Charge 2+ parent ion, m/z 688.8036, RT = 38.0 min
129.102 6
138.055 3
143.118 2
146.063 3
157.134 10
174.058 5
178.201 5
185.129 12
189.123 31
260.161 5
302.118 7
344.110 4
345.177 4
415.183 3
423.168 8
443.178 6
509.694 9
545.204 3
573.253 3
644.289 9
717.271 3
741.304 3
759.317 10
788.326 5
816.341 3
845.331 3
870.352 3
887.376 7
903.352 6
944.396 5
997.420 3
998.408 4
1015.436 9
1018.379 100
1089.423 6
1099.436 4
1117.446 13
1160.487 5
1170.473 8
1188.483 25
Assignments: 189.12 is y_2, 260.16 is y_3, 174.06 is b_1, 302.12 is b_2, 545.20 is b_4, 788.33 is b_6, 903.35 is b_7, 1018.38 is b_8, 509.69 is b_8^2, 1117.45 is b_9, 1188.48 is b_10, 443.18 is b_7-H2O^2, 1099.44 is b_9-H2O, 1170.47 is b_10-H2O, 146.06 is a_1, 1160.49 is a_10, 157.13 is int AL-CO, 185.13 is int AL
Assignment: [Acetyl]-MQQDKDDDVALG
How sure: secure
Modified residues: acetylation on the N-terminus | Theoretical neutral mass: 1375.5926 Da | Precursor mass error: +0.1 ppm | Cleavages seen: 8 of 11 | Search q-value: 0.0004 | From protein: Uncharacterized protein (LOC112281367, A9SPX3) | Residues: 1-12 | Species: Physcomitrium patens | Residues whose order the peaks leave open: Q3-D4, K5-D6, L11-G12

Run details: The analysed material came from Physcomitrium patens. The sample: material: gametophore; extract: endogenous peptides. Data were acquired on peptides that had not been treated with a protease. For these measurements the instrument was Q Exactive HF and fragmentation was done by HCD.